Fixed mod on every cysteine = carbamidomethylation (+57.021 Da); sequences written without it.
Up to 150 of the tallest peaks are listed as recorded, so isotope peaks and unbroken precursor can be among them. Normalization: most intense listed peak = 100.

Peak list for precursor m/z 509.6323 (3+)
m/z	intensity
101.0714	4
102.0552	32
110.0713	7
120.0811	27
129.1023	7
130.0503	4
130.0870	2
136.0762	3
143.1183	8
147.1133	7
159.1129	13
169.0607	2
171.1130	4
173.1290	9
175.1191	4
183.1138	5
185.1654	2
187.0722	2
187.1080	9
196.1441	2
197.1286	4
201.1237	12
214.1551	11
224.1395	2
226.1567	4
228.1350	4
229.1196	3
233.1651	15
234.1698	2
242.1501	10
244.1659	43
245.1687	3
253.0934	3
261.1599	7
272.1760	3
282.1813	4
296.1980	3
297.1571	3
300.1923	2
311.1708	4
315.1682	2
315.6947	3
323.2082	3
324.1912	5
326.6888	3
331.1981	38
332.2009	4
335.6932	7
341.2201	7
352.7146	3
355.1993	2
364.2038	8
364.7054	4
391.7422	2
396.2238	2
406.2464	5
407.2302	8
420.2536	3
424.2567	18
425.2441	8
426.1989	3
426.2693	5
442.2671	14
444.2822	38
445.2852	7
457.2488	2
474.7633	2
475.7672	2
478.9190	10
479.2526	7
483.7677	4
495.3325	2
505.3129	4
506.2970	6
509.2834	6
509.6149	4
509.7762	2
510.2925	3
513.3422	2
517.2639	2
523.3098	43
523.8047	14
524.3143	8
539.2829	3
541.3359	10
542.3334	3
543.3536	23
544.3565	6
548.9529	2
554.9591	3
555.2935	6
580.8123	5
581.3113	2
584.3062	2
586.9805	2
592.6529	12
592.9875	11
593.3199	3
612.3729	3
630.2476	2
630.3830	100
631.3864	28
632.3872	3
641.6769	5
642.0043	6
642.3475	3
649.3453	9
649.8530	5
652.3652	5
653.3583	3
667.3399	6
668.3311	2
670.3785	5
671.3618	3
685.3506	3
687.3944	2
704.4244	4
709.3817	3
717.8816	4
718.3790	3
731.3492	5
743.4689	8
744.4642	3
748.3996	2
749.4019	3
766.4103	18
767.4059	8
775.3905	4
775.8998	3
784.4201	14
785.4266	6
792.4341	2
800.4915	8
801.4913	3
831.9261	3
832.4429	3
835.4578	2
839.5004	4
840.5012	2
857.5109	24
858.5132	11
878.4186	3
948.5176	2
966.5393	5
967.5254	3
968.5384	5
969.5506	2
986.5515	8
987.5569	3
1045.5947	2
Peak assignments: {"101.0714": "a1", "102.0552": "imm E", "129.1023": "y1-H2O", "130.0870": "y1-NH3", "143.1183": "int. GL-CO", "147.1133": "y1", "159.1129": "int. SV-CO", "169.0607": "int. EG-H2O", "171.1130": "int. GL", "173.1290": "int. VT-CO", "183.1138": "int. VT-H2O", "187.0722": "int. EG", "187.1080": "int. SV", "201.1237": "int. VT", "214.1551": "a2", "224.1395": "b2-H2O", "226.1567": "y2-H2O", "228.1350": "int. GGL", "229.1196": "int. VE", "242.1501": "b2", "244.1659": "y2", "245.1687": "y2 isotope", "272.1760": "y5 2+", "282.1813": "int. VTV-H2O", "300.1923": "int. VTV", "315.1682": "int. GGLS", "315.6947": "y6 2+", "323.2082": "b3-H2O", "324.1912": "b3-NH3", "331.1981": "y3", "332.2009": "y3 isotope", "341.2201": "b3", "391.7422": "y8-H2O 2+", "420.2536": "y9-H2O 2+", "424.2567": "b4-H2O", "425.2441": "b4-NH3", "426.2693": "y4-H2O", "442.2671": "b4", "444.2822": "y4", "445.2852": "y4 isotope", "513.3422": "a5", "541.3359": "b5", "543.3536": "y5", "544.3565": "y5 isotope", "612.3729": "y6-H2O", "630.3830": "y6", "631.3864": "y6 isotope", "632.3872": "y6 2nd isotope", "652.3652": "b6-H2O", "653.3583": "b6-NH3", "670.3785": "b6", "743.4689": "y7", "766.4103": "b8-H2O", "784.4201": "b8", "785.4266": "b8 isotope", "800.4915": "y8", "801.4913": "y8 isotope", "839.5004": "y9-H2O", "840.5012": "y9-H2O isotope", "857.5109": "y9", "858.5132": "y9 isotope", "968.5384": "y10-H2O", "986.5515": "y10", "987.5569": "y10 isotope"}
Match: QIVTVEGGLSVISPK
Conf.: firm
Alternatives: none
PTMs: none | Theoretical neutral mass: 1525.8716 Da | Precursor error: +2.3 ppm | Intensity explained: 61% | Cleavages seen: 13 of 14 | Measured neutral mass: 1525.875 Da

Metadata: Metaproteomic survey of 17 fermented foods, each analysed in triplicate, to measure how much microbial protein contributes to the food proteome. This subset holds three tempeh runs. Sample details: material: tempeh; extract: SDS lysate, S-Trap tryptic peptides. Proteins were cut into peptides with trypsin. Mass spectrometer Orbitrap Exploris 480, fragmentation HCD.